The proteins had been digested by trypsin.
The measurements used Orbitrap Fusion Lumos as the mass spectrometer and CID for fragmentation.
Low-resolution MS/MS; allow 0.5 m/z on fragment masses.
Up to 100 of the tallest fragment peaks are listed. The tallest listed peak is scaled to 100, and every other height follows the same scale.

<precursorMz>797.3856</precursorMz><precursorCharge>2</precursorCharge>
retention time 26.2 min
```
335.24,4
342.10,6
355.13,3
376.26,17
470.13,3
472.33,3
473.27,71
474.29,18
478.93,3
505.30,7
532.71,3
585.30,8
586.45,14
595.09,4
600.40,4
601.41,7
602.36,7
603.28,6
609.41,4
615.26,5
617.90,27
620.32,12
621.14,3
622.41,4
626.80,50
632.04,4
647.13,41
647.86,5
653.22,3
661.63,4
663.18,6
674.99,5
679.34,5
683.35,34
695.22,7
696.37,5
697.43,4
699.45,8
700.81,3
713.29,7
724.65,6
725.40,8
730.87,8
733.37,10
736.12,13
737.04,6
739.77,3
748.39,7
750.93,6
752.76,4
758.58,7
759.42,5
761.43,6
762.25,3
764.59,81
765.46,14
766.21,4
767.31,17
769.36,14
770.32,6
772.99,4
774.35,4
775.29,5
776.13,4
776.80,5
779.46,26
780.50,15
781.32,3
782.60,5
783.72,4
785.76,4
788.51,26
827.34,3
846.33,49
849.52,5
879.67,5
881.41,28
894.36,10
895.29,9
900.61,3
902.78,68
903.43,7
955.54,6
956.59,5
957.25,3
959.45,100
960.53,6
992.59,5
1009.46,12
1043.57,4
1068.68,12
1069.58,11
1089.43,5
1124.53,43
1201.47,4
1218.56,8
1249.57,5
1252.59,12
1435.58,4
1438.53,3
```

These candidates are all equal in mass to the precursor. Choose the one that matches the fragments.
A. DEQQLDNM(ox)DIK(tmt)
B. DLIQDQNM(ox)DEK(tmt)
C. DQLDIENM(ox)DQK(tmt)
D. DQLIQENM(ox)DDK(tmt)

B: DLIQDQNM(ox)DEK(tmt). Match counts for b and y ions: 5 for A, 18 for B, 8 for C and 5 for D.

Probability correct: 99%
Annotation: 376.26 = y1 +K(tmt), 505.30 = y2 +E, 620.32 = y3 +D, 767.31 = y4 +M(ox), 881.41 = y5 +N, 1009.46 = y6 +Q, 1124.53 = y7 +D, 1252.59 = y8 +Q, 626.80 = y8(2+), 683.35 = y9(2+) +I, 342.10 = b3 +DLI, 585.30 = b5 +QD, 713.29 = b6 +Q, 827.34 = b7 +N, 1089.43 = b9 +M(ox)D, 1218.56 = b10 +E, 602.36 = y3-H2O, 617.90 = y8-H2O(2+), 695.22 = b6-H2O, 1201.47 = b10-NH3, 788.51 = precursor-H2O(2+), 621.14 = y3 M+1